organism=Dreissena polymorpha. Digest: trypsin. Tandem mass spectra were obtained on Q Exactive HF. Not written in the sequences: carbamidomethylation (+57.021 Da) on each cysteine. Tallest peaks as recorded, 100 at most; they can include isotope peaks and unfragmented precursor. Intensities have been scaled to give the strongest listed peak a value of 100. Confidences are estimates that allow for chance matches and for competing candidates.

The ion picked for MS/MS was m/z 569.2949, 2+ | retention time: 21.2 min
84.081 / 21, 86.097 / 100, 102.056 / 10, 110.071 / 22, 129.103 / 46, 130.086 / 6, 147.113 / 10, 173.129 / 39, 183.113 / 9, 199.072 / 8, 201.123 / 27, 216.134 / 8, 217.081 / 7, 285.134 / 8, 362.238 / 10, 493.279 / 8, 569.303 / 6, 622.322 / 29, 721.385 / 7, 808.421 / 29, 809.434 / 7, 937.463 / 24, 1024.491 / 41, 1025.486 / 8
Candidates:
1. LSESVEMSKK	99%
Mods: none
Formula: C47H84N12O18S
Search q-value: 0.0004
Source protein: VWFD domain-containing protein (DPMN_085264, A0A9D3YFR2)
Protein positions: 2938-2947
Protein's organism: Dreissena polymorpha
Measured neutral mass: 1136.575 Da
Residues the ladder does not order: S8-K9
Fragment matches: 147.11 y1, 362.24 y3, 493.28 y4, 622.32 y5, 721.39 y6, 808.42 y7, 937.46 y8, 1024.49 y9, 201.12 b2, 129.10 y1-H2O, 130.09 y1-NH3, 183.11 b2-H2O, 173.13 a2, 199.07 int. SE-H2O, 216.13 int. SK, 217.08 int. SE, 84.08 imm K-NH3, 86.10 imm L/I, 102.06 imm E, 1025.49 y9 13C